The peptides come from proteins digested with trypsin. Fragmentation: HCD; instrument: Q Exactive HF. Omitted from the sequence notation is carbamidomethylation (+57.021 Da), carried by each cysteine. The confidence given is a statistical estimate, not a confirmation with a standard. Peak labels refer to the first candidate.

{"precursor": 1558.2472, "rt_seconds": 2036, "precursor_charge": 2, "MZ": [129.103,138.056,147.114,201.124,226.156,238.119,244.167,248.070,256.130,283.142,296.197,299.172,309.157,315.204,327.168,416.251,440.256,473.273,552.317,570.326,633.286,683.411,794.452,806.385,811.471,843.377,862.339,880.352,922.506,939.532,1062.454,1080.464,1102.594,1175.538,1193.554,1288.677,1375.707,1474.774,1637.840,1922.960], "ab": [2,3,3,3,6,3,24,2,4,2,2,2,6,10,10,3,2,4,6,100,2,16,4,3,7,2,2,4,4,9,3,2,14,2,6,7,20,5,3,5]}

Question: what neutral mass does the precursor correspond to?
3114.480 Da; that is (m/z − 1.00728) times 2.

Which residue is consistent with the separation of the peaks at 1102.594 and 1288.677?
The two peaks differ by 186.083; this matches tryptophan (W), residue mass 186.079.

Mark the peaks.
129.103: y1-H2O
147.114: y1
201.124: b2
226.156: y2-H2O
238.119: int(PGT-H2O)
244.167: y2
248.070: int(SC)
256.130: int(PGT)
296.197: b3-H2O
315.204: y3
327.168: int(PGTA)
416.251: y4
473.273: y5
552.317: y6-H2O
570.326: y6
683.411: y7
811.471: y8
922.506: y9-NH3
939.532: y9
1062.454: b11-H2O
1080.464: b11
1102.594: y10
1175.538: b12-H2O
1193.554: b12
1288.677: y11
1375.707: y12
1474.774: y13
1637.840: y14
1922.960: y17

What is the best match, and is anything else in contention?
VTISCSGSSSNIGNNYVSWYQQLPGTAPK (confidence 99%)

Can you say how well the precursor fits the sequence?
Against the calculated m/z of 1558.2431, the error is +2.6 ppm.

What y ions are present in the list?
y1, y2, y3, y4, y5, y6, y7, y8, y9, y10, y11, y12, y13, y14 and y17.

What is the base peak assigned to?
The peak at m/z 570.326 comes from y6, that is, the last 6 residues (PGTAPK), charge 1+.

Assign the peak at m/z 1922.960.
m/z 1922.960 corresponds to y17, i.e. the last 17 residues (GNNYVSWYQQLPGTAPK), charge 1+.